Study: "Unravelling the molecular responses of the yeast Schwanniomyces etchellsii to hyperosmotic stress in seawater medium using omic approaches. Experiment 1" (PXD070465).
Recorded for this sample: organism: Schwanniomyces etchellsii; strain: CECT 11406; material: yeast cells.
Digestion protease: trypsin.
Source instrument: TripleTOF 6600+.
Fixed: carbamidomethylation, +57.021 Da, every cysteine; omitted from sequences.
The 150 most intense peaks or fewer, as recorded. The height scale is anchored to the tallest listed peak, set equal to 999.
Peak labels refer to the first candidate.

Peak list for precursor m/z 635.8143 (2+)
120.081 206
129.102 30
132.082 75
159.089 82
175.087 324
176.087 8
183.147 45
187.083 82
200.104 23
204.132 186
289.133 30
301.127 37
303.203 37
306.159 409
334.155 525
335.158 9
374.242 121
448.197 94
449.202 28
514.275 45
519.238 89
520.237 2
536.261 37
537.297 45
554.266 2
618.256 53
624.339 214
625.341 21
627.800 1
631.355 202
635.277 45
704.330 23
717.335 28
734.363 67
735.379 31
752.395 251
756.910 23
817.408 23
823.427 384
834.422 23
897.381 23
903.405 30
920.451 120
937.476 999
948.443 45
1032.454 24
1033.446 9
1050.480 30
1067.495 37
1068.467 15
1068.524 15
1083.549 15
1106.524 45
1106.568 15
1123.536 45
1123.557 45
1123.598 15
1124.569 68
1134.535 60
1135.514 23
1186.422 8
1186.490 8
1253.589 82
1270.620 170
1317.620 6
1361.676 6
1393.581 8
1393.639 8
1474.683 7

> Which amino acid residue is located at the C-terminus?
That is lysine (K).

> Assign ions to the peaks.
y2 +GK = 204.132 | y3 +V = 303.203 | y4 +A = 374.242 | y5 +Y = 537.297 | y6 +S = 624.339 | y7 +Q = 752.395 | y8 +A = 823.427 | y9 +N = 937.476 | y10 +W = 1123.557 | b2 +FW = 334.155 | b3 +N = 448.197 | b4 +A = 519.238 | b7 +QSY = 897.381 | b9 +AV = 1067.495 | y1-H2O = 129.102 | y7-NH3 = 735.379 | y9-NH3 = 920.451 | b9-NH3 = 1050.480 | b10-H2O = 1106.524 | a2 = 306.159 | precursor = 1270.620 | int(AQ) = 200.104 | F immonium = 120.081 | W immonium = 159.089 | b2 isotope = 335.158 | b3 isotope = 449.202 | b4 isotope = 520.237 | y6 isotope = 625.341

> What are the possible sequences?
1) FWNAQSYAVGK | very strong, 99%

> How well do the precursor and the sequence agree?
Referenced to the computed m/z of 635.8144, the error is -0.1 ppm.

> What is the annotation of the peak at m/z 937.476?
The peak at m/z 937.476 is y9: the last 9 residues (NAQSYAVGK), charge 1+.